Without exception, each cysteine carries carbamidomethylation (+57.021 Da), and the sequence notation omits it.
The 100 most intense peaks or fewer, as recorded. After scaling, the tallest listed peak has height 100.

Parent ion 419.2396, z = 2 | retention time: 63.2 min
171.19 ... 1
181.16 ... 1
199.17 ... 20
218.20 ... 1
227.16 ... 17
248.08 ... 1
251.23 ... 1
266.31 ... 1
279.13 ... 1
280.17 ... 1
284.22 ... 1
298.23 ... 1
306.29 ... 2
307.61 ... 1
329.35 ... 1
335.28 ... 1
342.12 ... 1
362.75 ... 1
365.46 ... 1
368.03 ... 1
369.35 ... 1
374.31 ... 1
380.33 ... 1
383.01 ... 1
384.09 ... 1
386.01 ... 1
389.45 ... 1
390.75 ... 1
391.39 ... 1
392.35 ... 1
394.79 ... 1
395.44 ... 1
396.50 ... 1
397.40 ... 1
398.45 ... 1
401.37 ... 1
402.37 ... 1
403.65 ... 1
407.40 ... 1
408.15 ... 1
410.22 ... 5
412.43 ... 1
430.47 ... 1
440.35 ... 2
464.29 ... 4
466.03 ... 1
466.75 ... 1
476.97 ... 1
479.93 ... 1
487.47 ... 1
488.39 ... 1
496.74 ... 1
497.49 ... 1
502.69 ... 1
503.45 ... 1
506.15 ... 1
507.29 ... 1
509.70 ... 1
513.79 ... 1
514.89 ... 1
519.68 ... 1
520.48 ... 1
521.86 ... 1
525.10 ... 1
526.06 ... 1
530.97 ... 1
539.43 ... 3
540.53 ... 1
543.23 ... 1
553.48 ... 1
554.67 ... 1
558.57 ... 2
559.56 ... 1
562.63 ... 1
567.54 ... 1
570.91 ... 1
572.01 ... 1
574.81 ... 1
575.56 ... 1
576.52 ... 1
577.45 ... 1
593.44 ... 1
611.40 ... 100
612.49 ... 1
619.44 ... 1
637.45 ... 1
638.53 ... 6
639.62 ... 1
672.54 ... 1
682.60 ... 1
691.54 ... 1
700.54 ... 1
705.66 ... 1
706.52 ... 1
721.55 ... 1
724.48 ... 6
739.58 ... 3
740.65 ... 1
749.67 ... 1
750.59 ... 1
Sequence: LLFESTK (prob. 0.99)
Modifications: none; Monoisotopic mass: 836.4644 Da; Observed mass: 836.465 Da; Residues the ladder does not order: E4-K7
Assignments: [(199.17, "a2"), (227.16, "b2"), (410.22, "prec-H2O++"), (464.29, "y4"), (611.40, "y5"), (612.49, "y5 iso1"), (724.48, "y6")]

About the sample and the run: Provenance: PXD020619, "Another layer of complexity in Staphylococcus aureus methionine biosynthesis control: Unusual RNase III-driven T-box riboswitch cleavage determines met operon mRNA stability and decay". Sampled organism(s): Staphylococcus aureus subsp. aureus str. Newman. Digestion: trypsin. The data were collected using CID fragmentation. MS2 resolution: low (0.5 m/z tolerance).